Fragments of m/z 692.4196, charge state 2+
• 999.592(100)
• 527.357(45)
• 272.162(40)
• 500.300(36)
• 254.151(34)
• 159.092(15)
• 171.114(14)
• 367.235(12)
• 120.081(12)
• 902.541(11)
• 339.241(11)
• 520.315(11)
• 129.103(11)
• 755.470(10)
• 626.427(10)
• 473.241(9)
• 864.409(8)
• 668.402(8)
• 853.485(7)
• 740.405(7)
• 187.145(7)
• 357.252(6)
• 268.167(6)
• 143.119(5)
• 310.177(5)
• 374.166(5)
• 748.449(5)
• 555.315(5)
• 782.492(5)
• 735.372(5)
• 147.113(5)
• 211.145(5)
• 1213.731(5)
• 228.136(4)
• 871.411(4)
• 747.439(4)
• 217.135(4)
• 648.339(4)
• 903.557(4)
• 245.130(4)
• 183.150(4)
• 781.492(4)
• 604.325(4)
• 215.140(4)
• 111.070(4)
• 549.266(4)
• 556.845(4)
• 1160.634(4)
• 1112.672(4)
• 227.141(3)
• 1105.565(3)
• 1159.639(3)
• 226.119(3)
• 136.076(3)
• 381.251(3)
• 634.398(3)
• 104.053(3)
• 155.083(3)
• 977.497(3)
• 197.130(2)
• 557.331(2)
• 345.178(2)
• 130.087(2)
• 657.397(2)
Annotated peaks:
ion	m/z
immonium F	120.081
y1-H2O	129.103
y1-NH3	130.087
a2	143.119
y1	147.113
internal PG	155.083
b2	171.114
internal LP-CO	183.150
internal TL-CO	187.145
internal VP	197.130
internal LP	211.145
internal TL	215.140
internal PF-CO	217.135
internal PF	245.130
b3-H2O	254.151
internal PGL	268.167
b3	272.162
b4-H2O	367.235
internal PGLI	381.251
internal PFEV	473.241
y9++	500.300
y5	527.357
y10++	556.845
y6	626.427
b7-H2O	740.405
y7	755.470
y8	902.541
y9	999.592
y10	1112.672
y11	1213.731
Interpretation: VATLPFEVPGLIK
Probability correct: 0.99
Formula: C67H110N14O17
Precursor error: +5.3 ppm
Share of listed intensity explained: 71%
Bond coverage: 8 of 12
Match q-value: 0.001
Precursor neutral mass: 1382.825 Da
Termini: one end was not made by the enzyme

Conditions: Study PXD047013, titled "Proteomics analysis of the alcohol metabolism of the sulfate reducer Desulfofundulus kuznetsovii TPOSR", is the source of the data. The sample analysed here came from Desulfofundulus sp. TPOSR. The sample: strain: TPOSR (DSM 110707); genome: GCF_011393055.1; material: cells; treatment: lactate (20 mM) as electron donor; time: mid-exponential phase. The proteins had been digested by trypsin. Mass spectrometer: Orbitrap Exploris 480. Fragmentation method: HCD.